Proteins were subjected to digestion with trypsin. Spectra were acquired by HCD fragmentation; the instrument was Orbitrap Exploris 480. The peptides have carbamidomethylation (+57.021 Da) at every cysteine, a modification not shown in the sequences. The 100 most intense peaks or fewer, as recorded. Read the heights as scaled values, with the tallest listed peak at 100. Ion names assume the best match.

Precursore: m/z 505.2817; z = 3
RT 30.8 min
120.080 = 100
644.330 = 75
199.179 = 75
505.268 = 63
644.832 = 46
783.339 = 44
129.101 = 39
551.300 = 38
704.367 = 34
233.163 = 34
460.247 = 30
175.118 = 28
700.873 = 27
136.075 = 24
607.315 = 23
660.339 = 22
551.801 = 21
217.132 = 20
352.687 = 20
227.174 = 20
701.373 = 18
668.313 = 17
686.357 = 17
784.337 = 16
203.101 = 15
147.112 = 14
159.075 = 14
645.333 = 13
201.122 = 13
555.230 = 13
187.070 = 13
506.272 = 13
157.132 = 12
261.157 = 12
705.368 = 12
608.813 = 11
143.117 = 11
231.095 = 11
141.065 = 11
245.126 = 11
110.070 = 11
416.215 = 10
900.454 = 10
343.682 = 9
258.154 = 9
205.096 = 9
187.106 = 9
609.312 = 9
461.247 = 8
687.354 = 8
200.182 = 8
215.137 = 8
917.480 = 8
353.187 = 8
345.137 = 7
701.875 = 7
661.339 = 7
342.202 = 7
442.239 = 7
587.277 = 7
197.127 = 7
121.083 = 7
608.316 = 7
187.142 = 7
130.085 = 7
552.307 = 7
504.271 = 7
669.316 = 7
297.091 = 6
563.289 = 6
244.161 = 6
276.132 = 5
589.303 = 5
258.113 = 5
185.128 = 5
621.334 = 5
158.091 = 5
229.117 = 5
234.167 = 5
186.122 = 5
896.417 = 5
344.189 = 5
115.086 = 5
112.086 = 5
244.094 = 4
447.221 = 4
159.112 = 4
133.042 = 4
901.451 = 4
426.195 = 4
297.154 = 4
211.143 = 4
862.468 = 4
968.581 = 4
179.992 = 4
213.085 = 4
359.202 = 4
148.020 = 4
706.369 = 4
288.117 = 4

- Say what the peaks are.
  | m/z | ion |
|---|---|
| 175.12 | y(1) +R |
| 917.48 | y(7) |
| 551.30 | y(9) 2+ +AI |
| 608.81 | y(10) 2+ +D |
| 644.33 | y(11) 2+ +A |
| 700.87 | y(12) 2+ +L |
| 227.17 | b(2) +LL |
| 158.09 | y(1)-NH3 |
| 900.45 | y(7)-NH3 |
| 199.18 | a(2) |
| 112.09 | immonium R-NH3 |
| 200.18 | a(2) isotope |
| 551.80 | y(9) 2+ isotope |
| 552.31 | y(9) 2+ 2nd isotope |
| 609.31 | y(10) 2+ isotope |
| 644.83 | y(11) 2+ isotope |
| 645.33 | y(11) 2+ 2nd isotope |
| 701.37 | y(12) 2+ isotope |
| 701.88 | y(12) 2+ 2nd isotope |
| 901.45 | y(7)-NH3 isotope |

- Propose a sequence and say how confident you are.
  {"LLADAITREENLR": "99%"}